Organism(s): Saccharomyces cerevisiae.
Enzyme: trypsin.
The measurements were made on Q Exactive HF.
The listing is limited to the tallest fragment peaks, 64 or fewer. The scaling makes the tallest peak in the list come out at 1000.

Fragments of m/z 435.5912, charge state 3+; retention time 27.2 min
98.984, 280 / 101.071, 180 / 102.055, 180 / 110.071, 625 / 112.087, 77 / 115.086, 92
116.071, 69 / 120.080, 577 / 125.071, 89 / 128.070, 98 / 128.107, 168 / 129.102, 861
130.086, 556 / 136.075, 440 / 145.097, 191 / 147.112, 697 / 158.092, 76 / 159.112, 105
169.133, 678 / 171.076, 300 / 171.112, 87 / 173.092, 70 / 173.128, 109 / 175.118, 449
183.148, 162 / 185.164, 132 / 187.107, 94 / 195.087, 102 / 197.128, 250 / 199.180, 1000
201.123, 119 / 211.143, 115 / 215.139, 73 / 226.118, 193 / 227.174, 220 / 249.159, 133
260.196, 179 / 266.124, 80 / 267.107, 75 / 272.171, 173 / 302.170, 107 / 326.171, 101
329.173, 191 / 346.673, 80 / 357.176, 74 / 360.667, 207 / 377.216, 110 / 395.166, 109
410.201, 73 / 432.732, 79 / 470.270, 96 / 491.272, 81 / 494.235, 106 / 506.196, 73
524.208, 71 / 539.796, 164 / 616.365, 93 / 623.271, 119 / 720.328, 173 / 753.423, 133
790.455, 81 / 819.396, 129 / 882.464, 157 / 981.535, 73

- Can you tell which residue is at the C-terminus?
  K = lysine.

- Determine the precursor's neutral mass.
  1303.752 Da = 3 × (m/z − 1.00728).

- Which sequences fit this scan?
  ILPVEHQEVLK
Conf.: confident

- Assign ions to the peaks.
    147.112 y1 +K
  260.196 y2 +L
  616.365 y5 +QEV
  753.423 y6 +H
  377.216 y6^2
  882.464 y7 +E
  981.535 y8 +V
  491.272 y8^2
  539.796 y9^2 +P
  227.174 b2 +IL
  129.102 y1-18
  130.086 y1-17
  432.732 y7-18^2
  199.180 a2
  326.171 int. PVE
  357.176 int. QEV
  395.166 int. EHQ
  494.235 int. VEHQ
  524.208 int. EHQE
  720.328 int. PVEHQE
  101.071 Q immonium
  102.055 E immonium
  110.071 H immonium

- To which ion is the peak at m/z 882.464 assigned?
  The ion observed at m/z 882.464 is y7. It represents the last 7 residues (EHQEVLK), charge 1+.

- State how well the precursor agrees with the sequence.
  The calculated m/z equals 435.5906; accordingly, the error equals +1.4 ppm.

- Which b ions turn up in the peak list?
  b2.

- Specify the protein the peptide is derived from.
  Rho-type GTPase-activating protein 2 (RGA2, Q06407), residues 934 to 944.